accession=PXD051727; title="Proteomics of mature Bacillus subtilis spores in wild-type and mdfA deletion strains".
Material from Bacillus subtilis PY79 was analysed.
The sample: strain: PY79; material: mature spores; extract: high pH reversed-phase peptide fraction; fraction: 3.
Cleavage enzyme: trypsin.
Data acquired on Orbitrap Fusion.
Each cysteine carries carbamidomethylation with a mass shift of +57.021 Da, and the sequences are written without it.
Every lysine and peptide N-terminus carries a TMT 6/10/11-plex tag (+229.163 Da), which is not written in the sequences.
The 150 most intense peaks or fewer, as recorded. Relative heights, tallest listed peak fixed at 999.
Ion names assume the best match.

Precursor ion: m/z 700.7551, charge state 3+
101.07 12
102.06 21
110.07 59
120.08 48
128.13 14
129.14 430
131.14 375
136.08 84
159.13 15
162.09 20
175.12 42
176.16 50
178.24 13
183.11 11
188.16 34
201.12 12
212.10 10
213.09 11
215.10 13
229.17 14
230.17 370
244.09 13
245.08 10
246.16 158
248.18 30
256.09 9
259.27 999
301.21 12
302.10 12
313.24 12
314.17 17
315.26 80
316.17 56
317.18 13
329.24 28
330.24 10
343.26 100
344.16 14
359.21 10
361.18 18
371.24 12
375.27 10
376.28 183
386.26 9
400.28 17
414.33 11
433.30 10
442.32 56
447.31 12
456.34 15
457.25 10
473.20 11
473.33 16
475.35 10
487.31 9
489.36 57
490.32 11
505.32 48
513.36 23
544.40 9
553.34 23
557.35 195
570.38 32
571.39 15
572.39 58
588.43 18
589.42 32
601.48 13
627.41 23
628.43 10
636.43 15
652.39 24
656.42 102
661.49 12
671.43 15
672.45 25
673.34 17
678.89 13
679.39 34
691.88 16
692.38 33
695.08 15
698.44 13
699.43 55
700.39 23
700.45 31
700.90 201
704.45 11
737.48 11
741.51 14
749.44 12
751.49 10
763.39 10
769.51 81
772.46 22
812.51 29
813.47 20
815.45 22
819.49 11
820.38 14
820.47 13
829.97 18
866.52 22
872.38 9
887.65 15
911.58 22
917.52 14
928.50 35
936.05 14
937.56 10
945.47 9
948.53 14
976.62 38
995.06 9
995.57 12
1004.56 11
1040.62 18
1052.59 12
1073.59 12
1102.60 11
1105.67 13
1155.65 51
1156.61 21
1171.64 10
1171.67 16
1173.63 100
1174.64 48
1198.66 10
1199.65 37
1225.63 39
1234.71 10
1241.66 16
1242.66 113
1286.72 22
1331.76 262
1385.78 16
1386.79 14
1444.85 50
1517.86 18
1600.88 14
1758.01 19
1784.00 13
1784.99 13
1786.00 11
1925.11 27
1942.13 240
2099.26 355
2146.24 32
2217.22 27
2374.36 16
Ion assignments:
376.28 y1
505.32 y2
976.62 y4
1105.67 y5
553.34 y5++
1234.71 y6
1331.76 y7
1444.85 y8
772.46 y9++
829.97 y10++
1758.01 y11
343.26 b1
442.32 b2
557.35 b3
656.42 b4
769.51 b5
487.31 y2-H2O
751.49 b5-H2O
315.26 a1
414.33 a2
628.43 a4
741.51 a5
695.08 prec-NH3+++
314.17 int VDV
102.06 imm E
230.17 intact tag
128.13 tag reporter
129.14 tag reporter
131.14 tag reporter
Hits:
- LVDVLPEENKEK 0.99
Modified residues: only the fixed ones
Elemental formula: C86[13C]12H165N18[15N]3O28
Monoisotopic mass: 2099.2447 Da
Error: -0.6 ppm
Intensity explained: 37%
From protein: Uncharacterized protein YaaN (yaaN, P37535)
Location: 39-50
Neutral mass: 2099.243 Da